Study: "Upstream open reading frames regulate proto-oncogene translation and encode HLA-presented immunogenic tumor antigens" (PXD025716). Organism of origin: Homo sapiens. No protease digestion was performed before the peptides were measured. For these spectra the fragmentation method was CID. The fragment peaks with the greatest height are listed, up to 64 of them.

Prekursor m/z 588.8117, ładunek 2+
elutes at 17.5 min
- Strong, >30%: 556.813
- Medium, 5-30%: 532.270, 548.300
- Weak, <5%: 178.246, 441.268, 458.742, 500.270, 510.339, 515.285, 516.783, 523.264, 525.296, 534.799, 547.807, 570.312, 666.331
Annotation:
  441.27 b3 +RRQ
  570.31 b4 +E
  523.26 b8 2+
  556.81 prec-CH4SO 2+
Sequence: RRQEM[Oxidation]VTQL
Assignment confidence: very likely
PTMs: oxidation on M5
Formula: C47H85N17O16S
Calculated mass: 1175.6081 Da
Cleavages seen: 3 of 8
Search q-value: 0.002
Taxon: Homo sapiens
Neutral mass: 1175.609 Da